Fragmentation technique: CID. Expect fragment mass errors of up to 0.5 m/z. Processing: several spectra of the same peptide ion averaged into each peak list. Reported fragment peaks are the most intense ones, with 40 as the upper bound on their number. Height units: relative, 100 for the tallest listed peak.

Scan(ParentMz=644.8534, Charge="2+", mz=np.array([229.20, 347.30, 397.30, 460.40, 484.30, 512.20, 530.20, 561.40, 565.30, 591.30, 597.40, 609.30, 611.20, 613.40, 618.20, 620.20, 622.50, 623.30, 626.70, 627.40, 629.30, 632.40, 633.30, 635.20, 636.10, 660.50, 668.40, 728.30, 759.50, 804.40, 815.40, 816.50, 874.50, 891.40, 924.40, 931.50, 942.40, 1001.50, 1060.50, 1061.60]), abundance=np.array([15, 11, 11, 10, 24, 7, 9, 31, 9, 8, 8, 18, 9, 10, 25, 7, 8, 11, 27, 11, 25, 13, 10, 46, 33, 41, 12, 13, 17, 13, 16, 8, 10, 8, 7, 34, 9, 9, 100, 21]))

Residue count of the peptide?
Its length is 12 residues.

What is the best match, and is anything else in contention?
VEEGDVVTIVTK
Certainty: firm, 99%

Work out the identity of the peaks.
229.20 → b2
347.30 → y3
397.30 → b4-H2O
460.40 → y4
512.20 → b5-H2O
530.20 → b5
561.40 → y5
611.20 → b6-H2O
629.30 → b6
660.50 → y6
728.30 → b7
759.50 → y7
874.50 → y8
924.40 → b9-H2O
931.50 → y9
942.40 → b9
1060.50 → y10
1061.60 → y10 M+1